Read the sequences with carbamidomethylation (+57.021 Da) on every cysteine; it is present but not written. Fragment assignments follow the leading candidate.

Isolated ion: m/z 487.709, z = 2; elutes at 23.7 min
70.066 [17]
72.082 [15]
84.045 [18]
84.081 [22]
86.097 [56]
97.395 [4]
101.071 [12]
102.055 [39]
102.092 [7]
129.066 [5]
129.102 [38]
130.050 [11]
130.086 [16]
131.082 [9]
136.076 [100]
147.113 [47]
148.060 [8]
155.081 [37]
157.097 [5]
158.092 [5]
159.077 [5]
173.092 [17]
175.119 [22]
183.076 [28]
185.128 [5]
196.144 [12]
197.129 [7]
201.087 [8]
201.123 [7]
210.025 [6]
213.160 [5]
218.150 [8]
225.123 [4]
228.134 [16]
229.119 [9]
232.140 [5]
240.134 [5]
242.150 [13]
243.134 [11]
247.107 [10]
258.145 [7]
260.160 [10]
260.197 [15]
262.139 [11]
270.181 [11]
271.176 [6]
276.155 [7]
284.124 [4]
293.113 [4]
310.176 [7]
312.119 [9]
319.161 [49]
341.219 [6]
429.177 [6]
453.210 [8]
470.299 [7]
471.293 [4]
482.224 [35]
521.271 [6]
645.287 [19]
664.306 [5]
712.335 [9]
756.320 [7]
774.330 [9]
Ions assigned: E-H2O immonium (84.045), K-NH3 immonium (84.081), a_1 (102.055), y_1-H2O (129.102), y_1-NH3 (130.086), Y immonium (136.076), y_1 (147.113), a_2 (173.092), b_2-H2O (183.076), b_2 (201.087), y_2 (262.139), EY internal (293.113), b_3-H2O (312.119), y_3 (319.161), y_4 (482.224), y_5 (645.287), y_6-H2O (756.320), y_6 (774.330)
Suggested sequence: EAEYYGDK
Match probability: 0.99
Other contenders: none in contention
Formula: C43H59N9O17
Theoretical neutral mass: 973.4029 Da
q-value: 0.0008
Protein match: Methyltransferase type 11 domain-containing protein (PLOB_00024209, A0ABN8NND1)
Observed mass: 973.403 Da
Residues the ladder does not order: E1-A2

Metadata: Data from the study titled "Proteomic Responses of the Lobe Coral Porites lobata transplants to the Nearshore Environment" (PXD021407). The sample was prepared from Porites lobata. Protease for the digest: trypsin. Fragmentation was carried out by HCD, with Q Exactive as the instrument.